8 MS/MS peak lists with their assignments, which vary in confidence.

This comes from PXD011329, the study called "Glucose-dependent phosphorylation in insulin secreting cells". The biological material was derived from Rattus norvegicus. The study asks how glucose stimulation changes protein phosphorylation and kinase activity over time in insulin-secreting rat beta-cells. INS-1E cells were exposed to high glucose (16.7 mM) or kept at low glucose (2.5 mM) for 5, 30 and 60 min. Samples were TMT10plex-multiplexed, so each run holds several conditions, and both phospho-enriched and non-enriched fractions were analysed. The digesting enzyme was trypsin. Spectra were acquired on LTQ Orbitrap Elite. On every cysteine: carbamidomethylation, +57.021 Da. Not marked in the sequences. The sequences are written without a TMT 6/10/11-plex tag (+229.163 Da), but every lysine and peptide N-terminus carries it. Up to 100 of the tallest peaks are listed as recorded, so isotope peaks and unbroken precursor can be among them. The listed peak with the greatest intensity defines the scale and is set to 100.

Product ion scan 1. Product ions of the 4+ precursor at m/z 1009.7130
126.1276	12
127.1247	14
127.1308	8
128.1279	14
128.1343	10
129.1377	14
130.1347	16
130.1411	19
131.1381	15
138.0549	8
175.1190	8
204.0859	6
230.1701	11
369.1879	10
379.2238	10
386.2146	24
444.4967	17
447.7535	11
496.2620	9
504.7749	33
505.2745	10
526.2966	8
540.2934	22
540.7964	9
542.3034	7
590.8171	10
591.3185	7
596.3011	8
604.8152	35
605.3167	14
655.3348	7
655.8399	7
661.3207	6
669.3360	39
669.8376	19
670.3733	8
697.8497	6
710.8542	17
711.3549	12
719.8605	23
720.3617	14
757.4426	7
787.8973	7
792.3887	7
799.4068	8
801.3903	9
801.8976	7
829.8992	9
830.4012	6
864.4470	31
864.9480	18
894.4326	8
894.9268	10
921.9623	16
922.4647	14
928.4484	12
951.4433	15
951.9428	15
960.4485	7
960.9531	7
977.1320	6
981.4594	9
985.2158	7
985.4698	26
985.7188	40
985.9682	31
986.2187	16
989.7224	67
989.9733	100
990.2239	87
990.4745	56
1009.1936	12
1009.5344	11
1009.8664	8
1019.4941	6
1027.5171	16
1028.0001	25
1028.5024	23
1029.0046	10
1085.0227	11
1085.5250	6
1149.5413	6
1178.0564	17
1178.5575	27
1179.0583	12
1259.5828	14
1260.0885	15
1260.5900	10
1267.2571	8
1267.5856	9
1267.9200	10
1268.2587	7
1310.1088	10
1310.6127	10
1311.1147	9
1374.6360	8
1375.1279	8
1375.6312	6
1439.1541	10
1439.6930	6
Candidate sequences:
1) RELEHNAEET[Phospho]YGENPDDKNNDVEEQGVPNR (likely, 80%)
2) RELEHNAEETY[Phospho]GENPDDKNNDVEEQGVPNR (long shot, 15%)
Same sequence; the site is what is uncertain.
Fragment assignments for the first candidate:
175.1190	y1
386.2146	y3
542.3034	y5
799.4068	y7
928.4484	y8
1027.5171	y9
864.4470	y13++
921.9623	y14++
1028.0001	y16++
1085.0227	y17++
1149.5413	y18++
1178.0564	y19++
1259.5828	y20++
757.4426	b4
379.2238	b4++
447.7535	b5++
504.7749	b6++
540.2934	b7++
604.8152	b8++
669.3360	b9++
369.1879	y3-NH3
1019.4941	y16-NH3++
496.2620	b6-NH3++
596.3011	b8-NH3++
710.8542	b10-H3PO4++
792.3887	b11-H3PO4++
985.2158	precursor-H3PO4++++
230.1701	whole tag
126.1276	reporter
127.1247	reporter
127.1308	reporter
128.1279	reporter
128.1343	reporter
129.1377	reporter
130.1347	reporter
130.1411	reporter
131.1381	reporter
505.2745	b6++ M+1
540.7964	b7++ M+1
605.3167	b8++ M+1
669.8376	b9++ M+1
711.3549	b10-H3PO4++ M+1
864.9480	y13++ M+1
922.4647	y14++ M+1
985.4698	precursor-H3PO4++++ M+1
985.7188	precursor-H3PO4++++ M+2
985.9682	precursor-H3PO4++++ M+3
1028.5024	y16++ M+1
1029.0046	y16++ M+2
1085.5250	y17++ M+1
1178.5575	y19++ M+1
1179.0583	y19++ M+2
1260.0885	y20++ M+1
1260.5900	y20++ M+2

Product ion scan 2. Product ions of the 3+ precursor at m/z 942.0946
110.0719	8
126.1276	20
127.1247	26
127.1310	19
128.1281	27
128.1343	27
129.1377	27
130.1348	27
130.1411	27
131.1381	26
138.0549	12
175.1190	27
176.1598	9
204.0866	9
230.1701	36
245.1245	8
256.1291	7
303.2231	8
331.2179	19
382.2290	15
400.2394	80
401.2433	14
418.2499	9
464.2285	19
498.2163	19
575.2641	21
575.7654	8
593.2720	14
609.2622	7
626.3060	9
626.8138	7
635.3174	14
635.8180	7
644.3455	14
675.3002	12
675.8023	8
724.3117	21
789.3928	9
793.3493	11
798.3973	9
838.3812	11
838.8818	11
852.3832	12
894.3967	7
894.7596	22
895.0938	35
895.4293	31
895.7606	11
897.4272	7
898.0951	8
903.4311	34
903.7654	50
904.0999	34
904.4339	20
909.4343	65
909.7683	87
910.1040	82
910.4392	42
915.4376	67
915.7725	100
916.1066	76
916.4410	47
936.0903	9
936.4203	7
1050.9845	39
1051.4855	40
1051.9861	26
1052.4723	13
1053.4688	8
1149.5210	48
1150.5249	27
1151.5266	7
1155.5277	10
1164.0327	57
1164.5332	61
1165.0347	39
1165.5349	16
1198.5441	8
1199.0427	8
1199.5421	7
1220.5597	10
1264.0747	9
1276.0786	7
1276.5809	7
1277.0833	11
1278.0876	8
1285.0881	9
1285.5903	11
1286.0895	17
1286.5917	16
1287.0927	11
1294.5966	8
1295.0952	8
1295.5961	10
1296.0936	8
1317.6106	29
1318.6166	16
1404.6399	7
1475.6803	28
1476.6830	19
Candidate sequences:
1) TS[Phospho]PEPQREDASPAPGTTAEEAMSR (near certain, 99%)
Calculated mass: 2823.2585 Da; Stretches of unproven order: P3-E4, P5-D9, G15-T16, A18-E19, A21-S23
Fragment assignments:
175.1190	y1
464.2285	y4
593.2720	y5
793.3493	y7
894.3967	y8
1052.4723	y10
1149.5210	y11
575.2641	y11++
1220.5597	y12
1317.6106	y13
1404.6399	y14
1475.6803	y15
1050.9845	y20++
1164.0327	y22++
331.2179	b1
498.2163	b2
724.3117	b4
675.3002	b9++
838.3812	b13++
245.1245	y2-NH3
1155.5277	y22-NH3++
1198.5441	y23-H3PO4++
400.2394	b2-H3PO4
626.3060	b9-H3PO4++
789.3928	b13-H3PO4++
303.2231	a1
909.4343	precursor-H3PO4+++
936.0903	precursor-H2O+++
256.1291	internal ASP
230.1701	whole tag
126.1276	reporter
127.1247	reporter
127.1310	reporter
128.1281	reporter
128.1343	reporter
129.1377	reporter
130.1348	reporter
130.1411	reporter
131.1381	reporter
401.2433	b2-H3PO4 M+1
575.7654	y11++ M+1
675.8023	b9++ M+1
838.8818	b13++ M+1
909.7683	precursor-H3PO4+++ M+1
910.1040	precursor-H3PO4+++ M+2
910.4392	precursor-H3PO4+++ M+3
936.4203	precursor-H2O+++ M+1
1051.4855	y20++ M+1
1051.9861	y20++ M+2
1053.4688	y10 M+1
1150.5249	y11 M+1
1151.5266	y11 M+2
1164.5332	y22++ M+1
1165.0347	y22++ M+2
1165.5349	y22++ M+3
1199.0427	y23-H3PO4++ M+1
1199.5421	y23-H3PO4++ M+2
1318.6166	y13 M+1
1476.6830	y15 M+1

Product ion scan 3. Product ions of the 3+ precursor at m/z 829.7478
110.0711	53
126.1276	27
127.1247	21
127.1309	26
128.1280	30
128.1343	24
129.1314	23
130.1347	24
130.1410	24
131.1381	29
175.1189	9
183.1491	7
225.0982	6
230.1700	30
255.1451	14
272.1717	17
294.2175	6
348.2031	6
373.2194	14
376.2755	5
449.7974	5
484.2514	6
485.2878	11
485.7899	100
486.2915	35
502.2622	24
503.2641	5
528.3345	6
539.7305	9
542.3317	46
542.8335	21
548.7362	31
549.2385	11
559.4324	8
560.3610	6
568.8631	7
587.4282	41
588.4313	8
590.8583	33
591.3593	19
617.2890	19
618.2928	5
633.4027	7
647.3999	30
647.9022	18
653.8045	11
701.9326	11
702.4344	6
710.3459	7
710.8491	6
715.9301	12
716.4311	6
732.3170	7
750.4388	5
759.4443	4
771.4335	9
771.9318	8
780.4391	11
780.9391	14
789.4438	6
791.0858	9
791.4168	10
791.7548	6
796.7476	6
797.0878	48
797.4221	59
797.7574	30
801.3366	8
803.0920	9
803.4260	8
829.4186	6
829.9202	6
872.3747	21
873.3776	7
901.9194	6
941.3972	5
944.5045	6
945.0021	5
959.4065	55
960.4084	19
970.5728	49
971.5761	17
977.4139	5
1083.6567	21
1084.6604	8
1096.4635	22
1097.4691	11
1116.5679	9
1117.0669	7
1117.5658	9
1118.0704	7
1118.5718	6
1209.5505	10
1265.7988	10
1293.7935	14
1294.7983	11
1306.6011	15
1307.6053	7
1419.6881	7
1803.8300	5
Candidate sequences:
1) KPGGGDLPLHSAS[Phospho]DDETPR (very likely, 90%)
2) KPGGGDLPLHS[Phospho]ASDDETPR (long shot, 5%)
Same sequence; the site is what is uncertain.
Calculated mass: 2486.2208 Da; Stretches of unproven order: P2-D6, A12-S13
Fragment assignments for the first candidate:
175.1189	y1
272.1717	y2
373.2194	y3
502.2622	y4
617.2890	y5
732.3170	y6
587.4282	b1
294.2175	b1++
970.5728	b6
485.7899	b6++
1083.6567	b7
542.3317	b7++
590.8583	b8++
1293.7935	b9
647.3999	b9++
715.9301	b10++
759.4443	b11++
255.1451	y2-NH3
484.2514	y4-H2O
801.3366	y7-H3PO4
872.3747	y8-H3PO4
959.4065	y9-H3PO4
1096.4635	y10-H3PO4
548.7362	y10-H3PO4++
1209.5505	y11-H3PO4
1306.6011	y12-H3PO4
653.8045	y12-H3PO4++
1419.6881	y13-H3PO4
710.3459	y13-H3PO4++
901.9194	y18-H3PO4++
750.4388	b11-H2O++
944.5045	b15-H3PO4++
559.4324	a1
1265.7988	a9
797.0878	precursor-H3PO4+++
225.0982	internal HS
348.2031	internal PLH
110.0711	immonium H
230.1700	whole tag
126.1276	reporter
127.1247	reporter
127.1309	reporter
128.1280	reporter
128.1343	reporter
129.1314	reporter
130.1347	reporter
130.1410	reporter
131.1381	reporter
486.2915	b6++ M+1
503.2641	y4 M+1
542.8335	b7++ M+1
549.2385	y10-H3PO4++ M+1
588.4313	b1 M+1
591.3593	b8++ M+1
618.2928	y5 M+1
647.9022	b9++ M+1
710.8491	y13-H3PO4++ M+1
716.4311	b10++ M+1
797.4221	precursor-H3PO4+++ M+1
797.7574	precursor-H3PO4+++ M+2
873.3776	y8-H3PO4 M+1
945.0021	b15-H3PO4++ M+1
960.4084	y9-H3PO4 M+1
971.5761	b6 M+1
1084.6604	b7 M+1
1097.4691	y10-H3PO4 M+1
1294.7983	b9 M+1
1307.6053	y12-H3PO4 M+1

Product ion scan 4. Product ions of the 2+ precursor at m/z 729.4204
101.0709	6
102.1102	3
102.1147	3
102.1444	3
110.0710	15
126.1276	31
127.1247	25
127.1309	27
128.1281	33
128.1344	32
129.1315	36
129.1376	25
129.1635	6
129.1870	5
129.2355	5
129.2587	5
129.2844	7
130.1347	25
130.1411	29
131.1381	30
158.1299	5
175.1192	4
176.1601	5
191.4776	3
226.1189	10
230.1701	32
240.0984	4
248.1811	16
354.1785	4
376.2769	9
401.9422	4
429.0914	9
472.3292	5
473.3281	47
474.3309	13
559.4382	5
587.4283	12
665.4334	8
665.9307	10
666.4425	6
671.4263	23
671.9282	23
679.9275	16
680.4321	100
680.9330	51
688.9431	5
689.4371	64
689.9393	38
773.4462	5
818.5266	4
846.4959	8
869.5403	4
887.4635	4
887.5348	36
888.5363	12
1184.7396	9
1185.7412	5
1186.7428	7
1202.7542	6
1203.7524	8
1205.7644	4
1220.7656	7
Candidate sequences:
1) KSGSS[Phospho]PK (very likely, 95%)
Calculated mass: 1456.8259 Da; Stretches of unproven order: S2-S4
Fragment assignments:
376.2769	y1
473.3281	y2
587.4283	b1
818.5266	b4
773.4462	y6-H3PO4
887.5348	b5-H3PO4
559.4382	a1
680.4321	precursor-H3PO4++
230.1701	whole tag
126.1276	reporter
127.1247	reporter
127.1309	reporter
128.1281	reporter
128.1344	reporter
129.1315	reporter
129.1376	reporter
130.1347	reporter
130.1411	reporter
131.1381	reporter
474.3309	y2 M+1
680.9330	precursor-H3PO4++ M+1
888.5363	b5-H3PO4 M+1

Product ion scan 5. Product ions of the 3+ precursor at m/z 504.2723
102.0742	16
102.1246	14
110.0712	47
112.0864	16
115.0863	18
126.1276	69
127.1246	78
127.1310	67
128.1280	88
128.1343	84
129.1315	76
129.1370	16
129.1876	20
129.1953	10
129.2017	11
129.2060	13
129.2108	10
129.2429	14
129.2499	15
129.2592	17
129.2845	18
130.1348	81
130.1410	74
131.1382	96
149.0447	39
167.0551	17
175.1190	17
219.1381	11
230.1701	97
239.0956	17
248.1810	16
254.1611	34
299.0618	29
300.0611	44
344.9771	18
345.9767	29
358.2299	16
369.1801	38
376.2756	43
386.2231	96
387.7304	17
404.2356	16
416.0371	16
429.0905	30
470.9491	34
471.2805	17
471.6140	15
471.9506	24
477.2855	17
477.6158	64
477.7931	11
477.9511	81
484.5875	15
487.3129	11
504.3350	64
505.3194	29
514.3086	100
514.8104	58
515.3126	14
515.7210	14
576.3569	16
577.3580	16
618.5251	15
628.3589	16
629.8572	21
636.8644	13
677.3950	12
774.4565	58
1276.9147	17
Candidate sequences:
1) SS[Phospho]PRPTAEK (very likely, 95%)
2) S[Phospho]SPRPTAEK (long shot, 5%)
Same sequence; the site is what is uncertain.
Calculated mass: 1509.7958 Da; Stretches of unproven order: S1-S2, P3-R4, A7-E8
Fragment assignments for the first candidate:
376.2756	y1
576.3569	y3
677.3950	y4
774.4565	y5
387.7304	y5++
514.3086	y7++
369.1801	b4++
487.3129	y2-H2O
386.2231	b2-H3PO4
112.0864	immonium R-NH3
230.1701	whole tag
126.1276	reporter
127.1246	reporter
127.1310	reporter
128.1280	reporter
128.1343	reporter
129.1315	reporter
129.1370	reporter
130.1348	reporter
130.1410	reporter
131.1382	reporter
514.8104	y7++ M+1
515.3126	y7++ M+2

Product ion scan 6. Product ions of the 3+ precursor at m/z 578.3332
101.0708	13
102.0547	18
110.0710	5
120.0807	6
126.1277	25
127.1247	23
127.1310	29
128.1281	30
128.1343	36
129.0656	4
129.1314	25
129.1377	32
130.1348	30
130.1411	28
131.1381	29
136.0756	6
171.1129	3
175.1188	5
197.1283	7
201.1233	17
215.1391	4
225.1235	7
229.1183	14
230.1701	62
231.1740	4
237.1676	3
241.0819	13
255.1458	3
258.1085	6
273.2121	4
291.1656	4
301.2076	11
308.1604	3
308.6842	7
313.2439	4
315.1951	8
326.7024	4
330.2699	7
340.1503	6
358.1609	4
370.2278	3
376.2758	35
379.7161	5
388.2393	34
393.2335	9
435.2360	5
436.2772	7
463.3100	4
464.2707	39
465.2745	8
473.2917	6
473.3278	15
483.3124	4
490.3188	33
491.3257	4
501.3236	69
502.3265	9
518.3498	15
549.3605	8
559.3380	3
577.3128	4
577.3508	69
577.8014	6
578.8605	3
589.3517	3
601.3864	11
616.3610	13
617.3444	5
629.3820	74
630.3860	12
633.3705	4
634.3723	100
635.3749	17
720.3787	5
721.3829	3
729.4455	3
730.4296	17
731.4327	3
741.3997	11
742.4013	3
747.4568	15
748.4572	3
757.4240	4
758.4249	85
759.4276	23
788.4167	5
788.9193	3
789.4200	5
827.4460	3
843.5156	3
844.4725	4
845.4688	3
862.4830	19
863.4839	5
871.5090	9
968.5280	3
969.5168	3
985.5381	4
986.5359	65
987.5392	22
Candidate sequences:
1) ASLQELDLGSNK (near certain, 99%)
Calculated mass: 1731.9773 Da; Stretches of unproven order: G9-S10
Fragment assignments:
376.2758	y1
490.3188	y2
634.3723	y4
747.4568	y5
862.4830	y6
301.2076	b1
388.2393	b2
501.3236	b3
629.3820	b4
758.4249	b5
871.5090	b6
986.5359	b7
473.2917	y2-NH3
559.3380	y3-H2O
616.3610	y4-H2O
617.3444	y4-NH3
308.6842	y4-H2O++
729.4455	y5-H2O
730.4296	y5-NH3
844.4725	y6-H2O
370.2278	b2-H2O
483.3124	b3-H2O
741.3997	b5-NH3
968.5280	b7-H2O
969.5168	b7-NH3
273.2121	a1
473.3278	a3
601.3864	a4
843.5156	a6
171.1129	internal LG
201.1233	internal SL
229.1183	internal LD
258.1085	internal QE
340.1503	internal ELD-H2O
358.1609	internal ELD
101.0708	immonium Q
102.0547	immonium E
230.1701	whole tag
126.1277	reporter
127.1247	reporter
127.1310	reporter
128.1281	reporter
128.1343	reporter
129.1314	reporter
129.1377	reporter
130.1348	reporter
130.1411	reporter
131.1381	reporter
231.1740	whole tag M+1
491.3257	y2 M+1
502.3265	b3 M+1
630.3860	b4 M+1
635.3749	y4 M+1
731.4327	y5-NH3 M+1
742.4013	b5-NH3 M+1
748.4572	y5 M+1
759.4276	b5 M+1
845.4688	y6-H2O M+1
863.4839	y6 M+1
987.5392	b7 M+1

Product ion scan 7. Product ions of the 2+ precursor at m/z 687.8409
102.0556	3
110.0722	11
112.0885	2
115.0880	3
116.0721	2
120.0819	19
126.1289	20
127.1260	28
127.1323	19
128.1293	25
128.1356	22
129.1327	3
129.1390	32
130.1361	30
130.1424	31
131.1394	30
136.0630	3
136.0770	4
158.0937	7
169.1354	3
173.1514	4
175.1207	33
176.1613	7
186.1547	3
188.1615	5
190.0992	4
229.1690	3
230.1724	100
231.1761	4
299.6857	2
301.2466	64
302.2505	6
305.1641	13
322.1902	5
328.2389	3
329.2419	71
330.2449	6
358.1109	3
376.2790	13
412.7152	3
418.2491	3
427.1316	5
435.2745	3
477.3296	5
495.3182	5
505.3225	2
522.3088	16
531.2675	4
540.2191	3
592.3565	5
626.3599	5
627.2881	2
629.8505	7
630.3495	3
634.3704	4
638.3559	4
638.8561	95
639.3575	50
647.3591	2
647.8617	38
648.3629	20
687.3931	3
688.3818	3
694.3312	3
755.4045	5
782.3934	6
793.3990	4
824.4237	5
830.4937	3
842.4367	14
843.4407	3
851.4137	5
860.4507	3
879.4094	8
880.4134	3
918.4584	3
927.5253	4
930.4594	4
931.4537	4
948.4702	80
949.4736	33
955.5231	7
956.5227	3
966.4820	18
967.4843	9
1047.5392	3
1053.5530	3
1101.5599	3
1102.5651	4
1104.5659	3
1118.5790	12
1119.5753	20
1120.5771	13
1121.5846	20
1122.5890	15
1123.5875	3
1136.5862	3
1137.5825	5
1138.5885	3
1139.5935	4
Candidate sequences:
1) VPS[Phospho]MESLFR (near certain, 99%)
Calculated mass: 1373.6617 Da; Stretches of unproven order: P2-S3, M4-E5
Fragment assignments:
175.1207	y1
322.1902	y2
435.2745	y3
522.3088	y4
782.3934	y6
329.2419	b1
158.0937	y1-NH3
305.1641	y2-NH3
418.2491	y3-NH3
851.4137	y7-H3PO4
948.4702	y8-H3PO4
495.3182	b3-H3PO4
626.3599	b4-H3PO4
755.4045	b5-H3PO4
842.4367	b6-H3PO4
955.5231	b7-H3PO4
301.2466	a1
638.8561	precursor-H3PO4++
102.0556	immonium E
112.0885	immonium R-NH3
120.0819	immonium F
230.1724	whole tag
126.1289	reporter
127.1260	reporter
127.1323	reporter
128.1293	reporter
128.1356	reporter
129.1327	reporter
129.1390	reporter
130.1361	reporter
130.1424	reporter
131.1394	reporter
231.1761	whole tag M+1
302.2505	a1 M+1
330.2449	b1 M+1
639.3575	precursor-H3PO4++ M+1
843.4407	b6-H3PO4 M+1
949.4736	y8-H3PO4 M+1
956.5227	b7-H3PO4 M+1

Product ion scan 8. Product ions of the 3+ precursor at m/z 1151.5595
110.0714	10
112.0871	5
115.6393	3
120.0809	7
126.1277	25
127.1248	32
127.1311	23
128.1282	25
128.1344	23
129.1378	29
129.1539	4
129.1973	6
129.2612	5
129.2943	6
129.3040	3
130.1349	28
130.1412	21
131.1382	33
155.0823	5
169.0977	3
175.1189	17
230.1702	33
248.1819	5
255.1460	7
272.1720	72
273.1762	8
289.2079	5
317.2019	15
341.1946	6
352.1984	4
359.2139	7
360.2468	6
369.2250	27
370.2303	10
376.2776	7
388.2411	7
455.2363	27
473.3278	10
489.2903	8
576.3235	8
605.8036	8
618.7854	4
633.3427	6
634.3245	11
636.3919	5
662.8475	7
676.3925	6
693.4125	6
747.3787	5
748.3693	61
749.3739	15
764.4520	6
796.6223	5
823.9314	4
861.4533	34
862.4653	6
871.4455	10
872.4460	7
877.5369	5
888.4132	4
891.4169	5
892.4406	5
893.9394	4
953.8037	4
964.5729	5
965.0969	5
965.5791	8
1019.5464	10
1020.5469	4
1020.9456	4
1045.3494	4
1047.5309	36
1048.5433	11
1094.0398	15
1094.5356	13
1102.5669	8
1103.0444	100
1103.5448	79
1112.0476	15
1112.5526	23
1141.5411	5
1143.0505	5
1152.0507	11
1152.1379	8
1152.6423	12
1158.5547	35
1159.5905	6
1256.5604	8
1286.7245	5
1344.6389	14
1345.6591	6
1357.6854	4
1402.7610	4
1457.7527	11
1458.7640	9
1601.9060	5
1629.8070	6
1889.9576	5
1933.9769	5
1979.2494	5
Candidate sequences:
1) ETSSPAS[Phospho]PQNLQSDTPAFSYASLAGPAVPPR (likely, 80%)
Fragment assignments:
175.1189	y1
272.1720	y2
369.2250	y3
636.3919	y6
693.4125	y7
764.4520	y8
877.5369	y9
964.5729	y10
359.2139	b1
634.3245	b4
255.1460	y2-NH3
352.1984	y3-NH3
676.3925	y7-NH3
871.4455	b7-H3PO4
112.0871	immonium R-NH3
120.0809	immonium F
230.1702	whole tag
126.1277	reporter
127.1248	reporter
127.1311	reporter
128.1282	reporter
128.1344	reporter
129.1378	reporter
130.1349	reporter
130.1412	reporter
131.1382	reporter
273.1762	y2 M+1
370.2303	y3 M+1
872.4460	b7-H3PO4 M+1